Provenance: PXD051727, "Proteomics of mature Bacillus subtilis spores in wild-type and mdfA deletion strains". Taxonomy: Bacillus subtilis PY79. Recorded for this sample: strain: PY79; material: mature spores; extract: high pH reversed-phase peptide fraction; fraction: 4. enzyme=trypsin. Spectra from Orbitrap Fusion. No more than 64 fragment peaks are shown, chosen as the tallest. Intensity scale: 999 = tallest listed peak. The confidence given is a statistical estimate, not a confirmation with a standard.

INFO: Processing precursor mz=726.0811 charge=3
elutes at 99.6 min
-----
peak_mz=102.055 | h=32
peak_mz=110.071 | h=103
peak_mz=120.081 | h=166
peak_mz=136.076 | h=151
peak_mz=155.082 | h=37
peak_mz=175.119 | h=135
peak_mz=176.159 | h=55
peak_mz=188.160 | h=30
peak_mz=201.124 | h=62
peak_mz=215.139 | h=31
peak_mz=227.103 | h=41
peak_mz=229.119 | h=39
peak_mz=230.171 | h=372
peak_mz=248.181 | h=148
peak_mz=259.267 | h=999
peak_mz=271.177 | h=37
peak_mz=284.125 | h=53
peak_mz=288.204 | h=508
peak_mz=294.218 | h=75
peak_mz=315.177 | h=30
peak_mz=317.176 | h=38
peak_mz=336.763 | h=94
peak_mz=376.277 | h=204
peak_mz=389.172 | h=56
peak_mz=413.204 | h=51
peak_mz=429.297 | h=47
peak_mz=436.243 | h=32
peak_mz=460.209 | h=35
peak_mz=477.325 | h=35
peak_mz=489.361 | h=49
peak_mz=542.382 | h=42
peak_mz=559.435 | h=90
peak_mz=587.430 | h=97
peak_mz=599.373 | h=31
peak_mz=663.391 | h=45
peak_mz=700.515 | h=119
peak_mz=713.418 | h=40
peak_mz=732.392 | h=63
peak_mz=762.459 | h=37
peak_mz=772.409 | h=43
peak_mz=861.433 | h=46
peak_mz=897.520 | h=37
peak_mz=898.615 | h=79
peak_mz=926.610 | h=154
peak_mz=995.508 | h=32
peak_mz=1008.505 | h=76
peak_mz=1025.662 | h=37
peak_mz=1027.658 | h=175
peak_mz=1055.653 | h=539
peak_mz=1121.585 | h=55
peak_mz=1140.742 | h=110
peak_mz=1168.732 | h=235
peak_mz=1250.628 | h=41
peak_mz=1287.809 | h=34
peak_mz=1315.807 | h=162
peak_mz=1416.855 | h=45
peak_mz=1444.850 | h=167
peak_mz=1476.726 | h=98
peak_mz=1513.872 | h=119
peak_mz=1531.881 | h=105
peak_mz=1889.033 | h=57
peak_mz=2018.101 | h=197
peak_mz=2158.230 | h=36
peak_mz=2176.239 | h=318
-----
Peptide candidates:
* [TMT6plex]-K[TMT6plex]LPEEIFESLEDIR | 0.99
Calculated monoisotopic mass: 2175.2193 Da
Precursor mass error: +1.0 ppm
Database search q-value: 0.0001
Protein match: Uncharacterized protein YdbA (ydbA, P96596)
Protein positions: 83-96
Taxon: Bacillus subtilis
Measured neutral mass: 2175.221 Da
Residues whose order the peaks leave open: P3-E4, L10-D12
Assigned peaks: 102.055 = imm E | 120.081 = imm F | 175.119 = y1 | 201.124 = int. SL | 227.103 = int. PE | 229.119 = int. DI | 230.171 = intact tag | 271.177 = y2-NH3 | 288.204 = y2 | 294.218 = b1^2 | 559.435 = a1 | 587.430 = b1 | 700.515 = b2 | 732.392 = y6 | 861.433 = y7 | 898.615 = a4 | 926.610 = b4 | 1008.505 = y8 | 1027.658 = a5 | 1055.653 = b5 | 1121.585 = y9 | 1140.742 = a6 | 1168.732 = b6 | 1250.628 = y10 | 1287.809 = a7 | 1315.807 = b7 | 1416.855 = a8 | 1444.850 = b8 | 1476.726 = y12 | 1513.872 = b9-H2O | 1531.881 = b9 | 1889.033 = b12 | 2176.239 = precursor